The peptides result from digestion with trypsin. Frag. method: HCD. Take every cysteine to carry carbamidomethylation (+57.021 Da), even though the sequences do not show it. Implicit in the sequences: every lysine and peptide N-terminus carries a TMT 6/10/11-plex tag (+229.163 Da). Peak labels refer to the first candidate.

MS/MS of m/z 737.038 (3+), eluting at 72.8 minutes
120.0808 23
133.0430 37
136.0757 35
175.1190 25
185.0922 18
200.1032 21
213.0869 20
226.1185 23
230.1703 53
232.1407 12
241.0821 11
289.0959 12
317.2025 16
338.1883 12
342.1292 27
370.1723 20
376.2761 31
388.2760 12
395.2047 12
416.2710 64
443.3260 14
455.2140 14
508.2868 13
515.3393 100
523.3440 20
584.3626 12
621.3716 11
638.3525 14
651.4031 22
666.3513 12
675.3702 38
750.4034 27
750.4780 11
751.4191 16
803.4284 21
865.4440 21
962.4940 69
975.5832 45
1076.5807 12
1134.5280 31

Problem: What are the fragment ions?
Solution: y(1)+ (175.1190) | y(2)+ (232.1407) | y(3)+ (395.2047) | y(4)+ (508.2868) | y(5)+ (621.3716) | y(7)+ (865.4440) | y(8)+ (962.4940) | b(1)+ (317.2025) | b(2)+ (416.2710) | b(3)+ (515.3393) | b(4)+ (675.3702) | b(5)+ (803.4284) | b(8)+ (1134.5280) | a(2)+ (388.2760) | int. PD-CO (185.0922) | int. PD (213.0869) | int. CQ (289.0959) | int. PDE (342.1292) | int. LPDE (455.2140) | immonium C(cam) (133.0430) | immonium Y (136.0757) | cleaved tag (230.1703)

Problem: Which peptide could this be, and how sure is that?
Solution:
1. SVVCQESDLPDELLYGR | very high, 99%

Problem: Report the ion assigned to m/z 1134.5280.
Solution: The annotation at m/z 1134.5280 is b(8)+, which stands for the first 8 residues (SVVCQESD), charge 1+.

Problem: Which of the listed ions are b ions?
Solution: b1, b2, b3, b4, b5 and b8.

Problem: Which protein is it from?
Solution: LanC-like protein 2 (LANCL2, Q9NS86), residues 184 to 200.